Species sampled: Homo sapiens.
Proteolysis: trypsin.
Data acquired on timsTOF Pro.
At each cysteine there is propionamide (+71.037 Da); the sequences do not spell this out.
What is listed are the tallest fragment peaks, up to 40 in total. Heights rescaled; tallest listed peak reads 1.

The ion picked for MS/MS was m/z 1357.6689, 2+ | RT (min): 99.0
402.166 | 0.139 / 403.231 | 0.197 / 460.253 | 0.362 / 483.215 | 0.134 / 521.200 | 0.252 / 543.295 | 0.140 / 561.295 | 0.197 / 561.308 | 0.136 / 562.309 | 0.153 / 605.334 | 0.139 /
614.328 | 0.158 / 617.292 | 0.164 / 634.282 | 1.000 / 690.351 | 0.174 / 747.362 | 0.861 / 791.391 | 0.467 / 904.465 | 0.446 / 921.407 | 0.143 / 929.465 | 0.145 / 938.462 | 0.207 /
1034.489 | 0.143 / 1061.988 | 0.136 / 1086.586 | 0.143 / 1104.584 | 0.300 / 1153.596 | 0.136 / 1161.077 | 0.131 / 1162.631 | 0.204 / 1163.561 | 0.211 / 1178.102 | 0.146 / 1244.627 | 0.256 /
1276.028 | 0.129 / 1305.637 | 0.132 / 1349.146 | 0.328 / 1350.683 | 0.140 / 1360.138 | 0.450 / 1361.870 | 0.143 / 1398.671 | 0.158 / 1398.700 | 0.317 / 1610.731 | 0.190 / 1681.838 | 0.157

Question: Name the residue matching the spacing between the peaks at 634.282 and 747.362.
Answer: The separation is 113.080, consistent with leucine or isoleucine (L/I) at residue mass 113.084.

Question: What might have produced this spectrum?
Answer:
1. NDYQLICIQDGYLSLLTETGEVR (0.99)

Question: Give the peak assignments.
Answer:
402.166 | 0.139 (?) / 403.231 | 0.197 (y3) / 460.253 | 0.362 (y4) / 483.215 | 0.134 (?) / 521.200 | 0.252 (b4) / 543.295 | 0.140 (y5-18) / 561.295 | 0.197 (y5) / 561.308 | 0.136 (?) / 562.309 | 0.153 (?) / 605.334 | 0.139 (?) /
614.328 | 0.158 (?) / 617.292 | 0.164 (?) / 634.282 | 1.000 (b5) / 690.351 | 0.174 (y6) / 747.362 | 0.861 (b6) / 791.391 | 0.467 (y7) / 904.465 | 0.446 (y8) / 921.407 | 0.143 (b7) / 929.465 | 0.145 (?) / 938.462 | 0.207 (?) /
1034.489 | 0.143 (b8) / 1061.988 | 0.136 (?) / 1086.586 | 0.143 (y10-18) / 1104.584 | 0.300 (y10) / 1153.596 | 0.136 (?) / 1161.077 | 0.131 (?) / 1162.631 | 0.204 (?) / 1163.561 | 0.211 (?) / 1178.102 | 0.146 (?) / 1244.627 | 0.256 (?) /
1276.028 | 0.129 (?) / 1305.637 | 0.132 (?) / 1349.146 | 0.328 (parent-17^2) / 1350.683 | 0.140 (?) / 1360.138 | 0.450 (?) / 1361.870 | 0.143 (?) / 1398.671 | 0.158 (?) / 1398.700 | 0.317 (?) / 1610.731 | 0.190 (b13) / 1681.838 | 0.157 (?)

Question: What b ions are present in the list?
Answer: b4, b5, b6, b7, b8 and b13.